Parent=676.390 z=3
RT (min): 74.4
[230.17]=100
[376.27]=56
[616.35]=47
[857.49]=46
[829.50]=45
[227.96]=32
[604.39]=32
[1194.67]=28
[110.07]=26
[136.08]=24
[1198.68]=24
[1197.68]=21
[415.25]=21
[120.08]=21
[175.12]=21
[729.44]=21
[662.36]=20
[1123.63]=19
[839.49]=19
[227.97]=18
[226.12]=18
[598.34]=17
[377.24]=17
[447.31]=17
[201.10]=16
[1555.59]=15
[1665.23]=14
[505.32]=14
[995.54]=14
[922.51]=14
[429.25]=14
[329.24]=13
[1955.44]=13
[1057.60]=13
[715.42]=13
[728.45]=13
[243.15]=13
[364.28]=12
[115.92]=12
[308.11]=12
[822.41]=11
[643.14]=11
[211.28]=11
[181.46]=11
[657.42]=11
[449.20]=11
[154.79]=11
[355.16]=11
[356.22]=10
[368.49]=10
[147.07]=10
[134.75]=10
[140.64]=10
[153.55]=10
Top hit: (+229.16)-VAESIQLPMPQVEK(+229.16)
Confidence in the match: near certain, 99%
Elemental formula: C85[13C]8H157N19[15N]2O26S | Bond coverage: 8 of 13 | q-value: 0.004 | Protein's organism: Drosophila melanogaster | Measured neutral mass: 2026.148 Da | Specificity: one end was not made by the enzyme
Annotation:
cleaved tag: 230.17
b1: 329.24
y1: 376.27
y5++: 415.25
y2: 505.32
b4-H2O: 598.34
y3: 604.39
b4: 616.35
y4-NH3: 715.42
b5: 729.44
y5: 829.50
b6-H2O: 839.49
b6: 857.49
b9: 1198.68

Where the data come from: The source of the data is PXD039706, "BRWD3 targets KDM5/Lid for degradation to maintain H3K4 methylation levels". The sample under study is from Drosophila melanogaster. The sample: material: embryos; time: 18-24 h after egg laying; extract: anti-HA immunoprecipitation; mixed conditions: BRWD3-HA IP and Oregon-R control IP, 3 replicates each. Protease used: trypsin. Spectra from Orbitrap Fusion, fragmentation method HCD.